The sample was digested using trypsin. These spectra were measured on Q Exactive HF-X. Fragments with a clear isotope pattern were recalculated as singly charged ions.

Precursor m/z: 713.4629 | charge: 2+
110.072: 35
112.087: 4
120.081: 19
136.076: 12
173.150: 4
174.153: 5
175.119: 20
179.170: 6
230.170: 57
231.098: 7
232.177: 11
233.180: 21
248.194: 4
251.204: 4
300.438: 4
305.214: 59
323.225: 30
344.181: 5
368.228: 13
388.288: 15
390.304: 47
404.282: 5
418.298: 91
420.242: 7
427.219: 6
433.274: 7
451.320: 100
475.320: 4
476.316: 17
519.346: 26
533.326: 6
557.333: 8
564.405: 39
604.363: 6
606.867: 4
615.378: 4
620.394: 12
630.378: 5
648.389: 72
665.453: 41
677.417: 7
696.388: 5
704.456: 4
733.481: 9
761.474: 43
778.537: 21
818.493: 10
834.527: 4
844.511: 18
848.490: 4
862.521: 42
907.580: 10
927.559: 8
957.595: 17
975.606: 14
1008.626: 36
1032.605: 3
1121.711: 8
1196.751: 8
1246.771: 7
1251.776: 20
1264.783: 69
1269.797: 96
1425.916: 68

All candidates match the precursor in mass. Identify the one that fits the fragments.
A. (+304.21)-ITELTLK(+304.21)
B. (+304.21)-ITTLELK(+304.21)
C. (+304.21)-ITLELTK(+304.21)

It is A, (+304.21)-ITELTLK(+304.21). Match counts for b and y ions: 12 for A, 10 for B and 8 for C.

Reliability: very strong, 99%
Peaks accounted for: 451.320 -> y1, 418.298 -> b1, 648.389 -> b3, 1425.916 -> prec, 305.214 -> tag ion, 390.304 -> a1, 761.474 -> b4, 862.521 -> b5, 665.453 -> y3, 564.405 -> y2, 1008.626 -> y6, 519.346 -> b2, 778.537 -> y4, 844.511 -> b5-H2O, 957.595 -> b6-H2O, 975.606 -> b6, 620.394 -> a3, 907.580 -> y5, 733.481 -> a4, 231.098 -> int(TE), 344.181 -> int(TEL), 630.378 -> b3-H2O, 834.527 -> a5, 704.456 -> prec-H2O++